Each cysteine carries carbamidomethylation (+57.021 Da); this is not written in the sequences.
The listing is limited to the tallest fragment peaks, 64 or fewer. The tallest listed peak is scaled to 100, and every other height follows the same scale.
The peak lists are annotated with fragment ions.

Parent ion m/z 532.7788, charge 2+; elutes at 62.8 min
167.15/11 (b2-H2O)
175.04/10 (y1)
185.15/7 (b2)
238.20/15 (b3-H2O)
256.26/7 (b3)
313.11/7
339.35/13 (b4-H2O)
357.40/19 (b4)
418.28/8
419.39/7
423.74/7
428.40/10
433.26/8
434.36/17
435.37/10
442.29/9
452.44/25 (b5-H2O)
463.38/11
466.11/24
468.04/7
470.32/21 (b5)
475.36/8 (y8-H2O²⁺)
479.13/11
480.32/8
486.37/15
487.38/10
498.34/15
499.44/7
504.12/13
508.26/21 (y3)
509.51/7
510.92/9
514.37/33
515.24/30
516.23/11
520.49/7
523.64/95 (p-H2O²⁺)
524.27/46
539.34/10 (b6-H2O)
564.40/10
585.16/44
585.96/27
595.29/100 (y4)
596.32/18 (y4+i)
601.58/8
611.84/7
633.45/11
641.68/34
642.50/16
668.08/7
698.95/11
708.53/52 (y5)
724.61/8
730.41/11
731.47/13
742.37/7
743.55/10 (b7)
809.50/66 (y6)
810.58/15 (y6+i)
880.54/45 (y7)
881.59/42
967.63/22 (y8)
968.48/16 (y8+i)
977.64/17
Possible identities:
#1 PSATISWFR (0.99)
Chemical formula: C50H73N13O13; Precursor error: -1.9 ppm; Share of listed intensity explained: 49%; Bonds covered: 8 of 8; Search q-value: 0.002; From protein: Neural cell adhesion molecule 1 (Ncam1, P13595); Species: Mus musculus; Cleavage: one end was not made by the enzyme

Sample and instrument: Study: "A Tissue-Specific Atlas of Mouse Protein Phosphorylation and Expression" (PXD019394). Sample source (organism): Mus musculus. Experimental condition: run type: fraction series; material: brain; extract: whole proteome, in-gel tryptic digest; fraction: 3. Proteolytic enzyme: trypsin. Instrument and fragmentation method: LTQ Orbitrap, CID. Fragment tolerance: 0.5 m/z.